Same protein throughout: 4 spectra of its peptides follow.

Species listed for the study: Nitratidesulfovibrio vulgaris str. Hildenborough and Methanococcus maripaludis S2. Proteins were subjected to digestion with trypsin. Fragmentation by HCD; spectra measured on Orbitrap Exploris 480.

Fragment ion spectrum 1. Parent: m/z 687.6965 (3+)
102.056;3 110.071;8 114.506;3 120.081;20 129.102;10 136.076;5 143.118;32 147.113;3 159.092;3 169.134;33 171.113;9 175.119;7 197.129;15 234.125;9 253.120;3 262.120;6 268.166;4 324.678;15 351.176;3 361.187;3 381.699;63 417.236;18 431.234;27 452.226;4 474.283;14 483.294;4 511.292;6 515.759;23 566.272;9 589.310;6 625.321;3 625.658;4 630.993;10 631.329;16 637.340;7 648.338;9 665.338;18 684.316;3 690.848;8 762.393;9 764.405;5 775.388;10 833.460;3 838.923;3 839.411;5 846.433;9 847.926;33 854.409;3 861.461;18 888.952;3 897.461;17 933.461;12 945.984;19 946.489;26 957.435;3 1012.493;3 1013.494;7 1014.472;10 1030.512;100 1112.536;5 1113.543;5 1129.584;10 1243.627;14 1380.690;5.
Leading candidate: GLPVGSGIHNVPSAWDWLR
How sure: high, 99%
Alternatives: none
Ion assignments:
102.056;3(n/a) 110.071;8(immonium H) 114.506;3(n/a) 120.081;20(n/a) 129.102;10(n/a) 136.076;5(n/a) 143.118;32(a2) 147.113;3(n/a) 159.092;3(immonium W) 169.134;33(internal PV-CO) 171.113;9(b2) 175.119;7(y1) 197.129;15(internal PV) 234.125;9(n/a) 253.120;3(n/a) 262.120;6(n/a) 268.166;4(b3) 324.678;15(n/a) 351.176;3(internal HNV) 361.187;3(n/a) 381.699;63(n/a) 417.236;18(n/a) 431.234;27(n/a) 452.226;4(n/a) 474.283;14(y3) 483.294;4(a6) 511.292;6(b6) 515.759;23(y8++) 566.272;9(n/a) 589.310;6(y4) 625.321;3(n/a) 625.658;4(n/a) 630.993;10(y17+++) 631.329;16(y17+++ iso1) 637.340;7(n/a) 648.338;9(n/a) 665.338;18(n/a) 684.316;3(n/a) 690.848;8(y11++) 762.393;9(n/a) 764.405;5(n/a) 775.388;10(y5) 833.460;3(n/a) 838.923;3(y15-H2O++) 839.411;5(y15-NH3++) 846.433;9(y6) 847.926;33(y15++) 854.409;3(n/a) 861.461;18(n/a) 888.952;3(y16-NH3++) 897.461;17(y16++) 933.461;12(y7) 945.984;19(y17++) 946.489;26(y17++ iso1) 957.435;3(n/a) 1012.493;3(y8-H2O) 1013.494;7(y8-NH3) 1014.472;10(n/a) 1030.512;100(y8) 1112.536;5(n/a) 1113.543;5(n/a) 1129.584;10(y9) 1243.627;14(y10) 1380.690;5(y11).

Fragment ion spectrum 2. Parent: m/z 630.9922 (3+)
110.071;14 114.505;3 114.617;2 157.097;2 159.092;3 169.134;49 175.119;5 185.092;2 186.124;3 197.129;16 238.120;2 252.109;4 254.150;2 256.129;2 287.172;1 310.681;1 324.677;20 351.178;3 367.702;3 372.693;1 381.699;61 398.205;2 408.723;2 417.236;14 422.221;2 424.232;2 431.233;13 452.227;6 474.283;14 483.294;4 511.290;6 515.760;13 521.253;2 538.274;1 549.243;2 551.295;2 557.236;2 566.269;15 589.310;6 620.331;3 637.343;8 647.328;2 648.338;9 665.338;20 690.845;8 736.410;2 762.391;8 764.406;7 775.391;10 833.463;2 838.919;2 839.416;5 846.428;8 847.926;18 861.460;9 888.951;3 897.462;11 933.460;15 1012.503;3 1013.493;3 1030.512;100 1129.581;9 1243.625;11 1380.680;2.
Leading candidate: PVGSGIHNVPSAWDWLR
How sure: high, 99%
Alternatives: none
Ion assignments:
110.071;14(immonium H) 114.505;3(n/a) 114.617;2(n/a) 157.097;2(internal VG) 159.092;3(immonium W) 169.134;49(a2) 175.119;5(y1) 185.092;2(internal PS) 186.124;3(n/a) 197.129;16(b2) 238.120;2(internal PSA-H2O) 252.109;4(internal HN) 254.150;2(b3) 256.129;2(internal PSA) 287.172;1(n/a) 310.681;1(n/a) 324.677;20(b7++) 351.178;3(internal HNV) 367.702;3(n/a) 372.693;1(b8-H2O++) 381.699;61(b8++) 398.205;2(b5) 408.723;2(n/a) 417.236;14(n/a) 422.221;2(n/a) 424.232;2(n/a) 431.233;13(b9++) 452.227;6(n/a) 474.283;14(y3) 483.294;4(a6) 511.290;6(b6) 515.760;13(y8++) 521.253;2(n/a) 538.274;1(n/a) 549.243;2(n/a) 551.295;2(n/a) 557.236;2(internal PSAWD) 566.269;15(n/a) 589.310;6(y4) 620.331;3(n/a) 637.343;8(n/a) 647.328;2(n/a) 648.338;9(n/a) 665.338;20(n/a) 690.845;8(y11++) 736.410;2(n/a) 762.391;8(b8) 764.406;7(n/a) 775.391;10(y5) 833.463;2(a9) 838.919;2(y15-H2O++) 839.416;5(y15-NH3++) 846.428;8(y6) 847.926;18(y15++) 861.460;9(b9) 888.951;3(y16-NH3++) 897.462;11(y16++) 933.460;15(y7) 1012.503;3(y8-H2O) 1013.493;3(y8-NH3) 1030.512;100(y8) 1129.581;9(y9) 1243.625;11(y10) 1380.680;2(y11).

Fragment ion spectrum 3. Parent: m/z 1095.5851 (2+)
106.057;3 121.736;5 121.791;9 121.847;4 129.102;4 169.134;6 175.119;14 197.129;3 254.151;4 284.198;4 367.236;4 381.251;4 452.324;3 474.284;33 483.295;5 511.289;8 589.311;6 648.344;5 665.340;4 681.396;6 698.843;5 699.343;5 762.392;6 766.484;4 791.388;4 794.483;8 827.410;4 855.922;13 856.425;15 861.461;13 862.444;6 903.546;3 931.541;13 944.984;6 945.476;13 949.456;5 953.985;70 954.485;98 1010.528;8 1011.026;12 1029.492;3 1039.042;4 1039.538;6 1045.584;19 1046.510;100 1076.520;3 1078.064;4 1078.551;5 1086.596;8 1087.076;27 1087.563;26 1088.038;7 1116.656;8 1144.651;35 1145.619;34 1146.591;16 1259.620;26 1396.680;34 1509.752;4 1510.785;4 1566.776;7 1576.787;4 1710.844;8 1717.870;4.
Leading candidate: LGLPVGSGIHNVPSAW(+15.99)DWLR
How sure: fairly high, 90%
Alternatives: none
Ion assignments:
106.057;3(n/a) 121.736;5(n/a) 121.791;9(n/a) 121.847;4(n/a) 129.102;4(n/a) 169.134;6(internal PV-CO) 175.119;14(y1) 197.129;3(internal PV) 254.151;4(internal PVG) 284.198;4(b3) 367.236;4(internal GLPV) 381.251;4(b4) 452.324;3(n/a) 474.284;33(y3) 483.295;5(n/a) 511.289;8(internal PVGSGI) 589.311;6(y4) 648.344;5(n/a) 665.340;4(n/a) 681.396;6(b8) 698.843;5(y11++) 699.343;5(y11++ iso1) 762.392;6(n/a) 766.484;4(a9) 791.388;4(y5) 794.483;8(b9) 827.410;4(y14++) 855.922;13(y15++) 856.425;15(y15++ iso1) 861.461;13(n/a) 862.444;6(n/a) 903.546;3(a10) 931.541;13(b10) 944.984;6(y17-H2O++) 945.476;13(y17-NH3++) 949.456;5(y7) 953.985;70(y17++) 954.485;98(y17++ iso1) 1010.528;8(y18++) 1011.026;12(y18++ iso1) 1029.492;3(y8-NH3) 1039.042;4(y19++) 1039.538;6(y19++ iso1) 1045.584;19(b11) 1046.510;100(y8) 1076.520;3(n/a) 1078.064;4(n/a) 1078.551;5(n/a) 1086.596;8(n/a) 1087.076;27(p-NH3++) 1087.563;26(n/a) 1088.038;7(n/a) 1116.656;8(a12) 1144.651;35(b12) 1145.619;34(n/a) 1146.591;16(n/a) 1259.620;26(y10) 1396.680;34(y11) 1509.752;4(y12) 1510.785;4(n/a) 1566.776;7(y13) 1576.787;4(n/a) 1710.844;8(y15) 1717.870;4(n/a).

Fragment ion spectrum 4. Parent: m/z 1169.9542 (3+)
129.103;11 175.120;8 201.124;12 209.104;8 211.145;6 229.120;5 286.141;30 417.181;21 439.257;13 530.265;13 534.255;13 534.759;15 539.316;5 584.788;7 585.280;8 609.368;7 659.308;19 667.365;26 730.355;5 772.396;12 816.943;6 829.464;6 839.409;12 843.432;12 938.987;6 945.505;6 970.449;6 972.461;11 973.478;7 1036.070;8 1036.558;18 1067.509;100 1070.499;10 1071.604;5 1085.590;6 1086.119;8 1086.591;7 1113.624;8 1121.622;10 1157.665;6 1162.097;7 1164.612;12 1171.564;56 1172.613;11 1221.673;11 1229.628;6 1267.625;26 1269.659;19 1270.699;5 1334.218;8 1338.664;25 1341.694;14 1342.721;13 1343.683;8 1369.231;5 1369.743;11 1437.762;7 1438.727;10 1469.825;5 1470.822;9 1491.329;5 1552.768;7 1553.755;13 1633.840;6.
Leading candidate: DIGMLELAEKAGIKYPLIDVAVTPMGN(+0.98)GAGHAVR
How sure: high, 98%
Alternatives: none
Ion assignments:
129.103;11(n/a) 175.120;8(y1) 201.124;12(a2) 209.104;8(internal HA) 211.145;6(internal PL) 229.120;5(b2) 286.141;30(b3) 417.181;21(b4) 439.257;13(internal PLID) 530.265;13(b5) 534.255;13(y11++) 534.759;15(y11++ iso1) 539.316;5(n/a) 584.788;7(y12++) 585.280;8(n/a) 609.368;7(n/a) 659.308;19(b6) 667.365;26(y7) 730.355;5(n/a) 772.396;12(b7) 816.943;6(b15++) 829.464;6(n/a) 839.409;12(y9) 843.432;12(b8) 938.987;6(n/a) 945.505;6(n/a) 970.449;6(y10) 972.461;11(b9) 973.478;7(n/a) 1036.070;8(b19++) 1036.558;18(n/a) 1067.509;100(y11) 1070.499;10(n/a) 1071.604;5(n/a) 1085.590;6(b20++) 1086.119;8(n/a) 1086.591;7(n/a) 1113.624;8(n/a) 1121.622;10(n/a) 1157.665;6(n/a) 1162.097;7(n/a) 1164.612;12(n/a) 1171.564;56(n/a) 1172.613;11(n/a) 1221.673;11(n/a) 1229.628;6(n/a) 1267.625;26(y13) 1269.659;19(n/a) 1270.699;5(n/a) 1334.218;8(n/a) 1338.664;25(y14) 1341.694;14(b13) 1342.721;13(n/a) 1343.683;8(n/a) 1369.231;5(n/a) 1369.743;11(n/a) 1437.762;7(n/a) 1438.727;10(n/a) 1469.825;5(b14) 1470.822;9(b14 iso1) 1491.329;5(n/a) 1552.768;7(y16) 1553.755;13(n/a) 1633.840;6(n/a).

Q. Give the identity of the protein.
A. Tetrahydromethanopterin S-methyltransferase subunit H (mtrH, Q6LWY7, Methanococcus maripaludis).

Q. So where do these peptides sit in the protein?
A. DIGMLELAEKAGIKYPLIDVAVTPMGNGAGHAVR (177-210), LGLPVGSGIHNVPSAWDWLR (219-238), GLPVGSGIHNVPSAWDWLR (220-238), PVGSGIHNVPSAWDWLR (222-238).

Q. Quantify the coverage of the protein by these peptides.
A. In residues: 54 of 319, or 17%.